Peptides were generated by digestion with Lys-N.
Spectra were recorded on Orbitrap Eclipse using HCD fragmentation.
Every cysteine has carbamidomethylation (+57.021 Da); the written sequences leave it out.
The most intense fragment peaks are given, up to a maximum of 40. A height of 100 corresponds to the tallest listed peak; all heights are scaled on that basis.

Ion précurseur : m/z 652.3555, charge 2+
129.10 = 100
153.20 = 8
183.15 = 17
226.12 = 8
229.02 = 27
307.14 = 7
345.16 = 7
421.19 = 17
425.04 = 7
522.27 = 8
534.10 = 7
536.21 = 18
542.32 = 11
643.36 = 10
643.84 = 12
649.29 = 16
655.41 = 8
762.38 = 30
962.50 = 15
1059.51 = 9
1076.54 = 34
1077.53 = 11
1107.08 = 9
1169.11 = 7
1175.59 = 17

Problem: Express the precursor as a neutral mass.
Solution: Taking the proton mass 1.00728 off the m/z and then multiplying by 2 gives 1302.696 Da.

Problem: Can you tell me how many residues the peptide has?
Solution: 11 amino acid residues.

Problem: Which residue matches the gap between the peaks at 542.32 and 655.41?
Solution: The distance between the peaks is 113.09, which fits the residue mass of leucine or isoleucine (L/I), 113.08.

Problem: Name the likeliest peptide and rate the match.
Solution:
* KVNSIIIDNCK (confidence 99%)

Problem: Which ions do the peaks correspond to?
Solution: 129.10 [y1-H2O], 307.14 [y2], 421.19 [y3], 536.21 [y4], 542.32 [b5], 643.36 [p-H2O^2+], 643.84 [p-NH3^2+], 649.29 [y5], 655.41 [b6], 762.38 [y6], 962.50 [y8], 1059.51 [y9-NH3], 1076.54 [y9]

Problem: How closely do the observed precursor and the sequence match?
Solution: The calculated value is m/z 652.3556, and the resulting error is -0.1 ppm.

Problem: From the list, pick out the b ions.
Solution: b5 and b6.

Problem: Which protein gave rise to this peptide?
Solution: Adenylyl cyclase-associated protein 2 (CAP2, P40123), residues 369 to 379.

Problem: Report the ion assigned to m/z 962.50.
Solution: The peak at m/z 962.50 comes from y8, that is, the last 8 residues (SIIIDNCK), charge 1+.